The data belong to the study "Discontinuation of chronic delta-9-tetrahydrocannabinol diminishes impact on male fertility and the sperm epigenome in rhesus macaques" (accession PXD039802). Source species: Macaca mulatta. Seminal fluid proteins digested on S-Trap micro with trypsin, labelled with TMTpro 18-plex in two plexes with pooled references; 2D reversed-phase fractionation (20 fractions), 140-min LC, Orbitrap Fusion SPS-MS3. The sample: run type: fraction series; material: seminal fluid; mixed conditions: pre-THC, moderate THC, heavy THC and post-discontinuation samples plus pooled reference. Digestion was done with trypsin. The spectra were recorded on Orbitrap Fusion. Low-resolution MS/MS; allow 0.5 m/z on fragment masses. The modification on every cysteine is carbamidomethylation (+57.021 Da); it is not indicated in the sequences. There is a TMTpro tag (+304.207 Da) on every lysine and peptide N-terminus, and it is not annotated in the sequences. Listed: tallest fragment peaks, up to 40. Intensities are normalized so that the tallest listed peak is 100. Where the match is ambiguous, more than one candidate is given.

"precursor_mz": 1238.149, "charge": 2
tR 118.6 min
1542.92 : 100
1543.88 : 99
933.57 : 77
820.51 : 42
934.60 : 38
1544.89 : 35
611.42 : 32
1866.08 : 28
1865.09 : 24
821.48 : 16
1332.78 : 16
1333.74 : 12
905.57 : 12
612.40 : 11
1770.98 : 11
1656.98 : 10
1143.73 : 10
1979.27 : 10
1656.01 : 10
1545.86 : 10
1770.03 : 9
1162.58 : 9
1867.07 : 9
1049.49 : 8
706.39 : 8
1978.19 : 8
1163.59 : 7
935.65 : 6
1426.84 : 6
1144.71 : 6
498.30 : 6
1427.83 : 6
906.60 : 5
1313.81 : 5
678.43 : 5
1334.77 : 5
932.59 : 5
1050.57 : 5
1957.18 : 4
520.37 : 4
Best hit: SAGWNIPIGLLYCDLPEPR (0.99)
Formula: C107[13C]7H176N26[15N]2O31S
Theoretical neutral mass: 2474.2953 Da
Intensity explained: 87%
Backbone bonds with an ion: 9 of 18
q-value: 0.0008
Order taken from the database: S1-G3, P7-I8, G9-L10, Y12-D14, P16-R19
Peak assignments:
1542.92 : 100 y13
1543.88 : 99 y13 iso1
933.57 : 77 b6
820.51 : 42 b5
934.60 : 38 b6 iso1
1544.89 : 35 ?
611.42 : 32 y5
1866.08 : 28 b14 iso1
1865.09 : 24 b14
821.48 : 16 b5 iso1
1332.78 : 16 y11
1333.74 : 12 y11 iso1
905.57 : 12 a6
612.40 : 11 y5 iso1
1770.98 : 11 y15 iso1
1656.98 : 10 y14 iso1
1143.73 : 10 b8
1979.27 : 10 b15 iso1
1656.01 : 10 y14
1545.86 : 10 ?
1770.03 : 9 y15
1162.58 : 9 y9
1867.07 : 9 ?
1049.49 : 8 y8
706.39 : 8 b4
1978.19 : 8 b15
1163.59 : 7 y9 iso1
935.65 : 6 ?
1426.84 : 6 b11
1144.71 : 6 ?
498.30 : 6 y4
1427.83 : 6 ?
906.60 : 5 ?
1313.81 : 5 b10
678.43 : 5 a4
1334.77 : 5 ?
932.59 : 5 ?
1050.57 : 5 y8 iso1
1957.18 : 4 ?
520.37 : 4 b3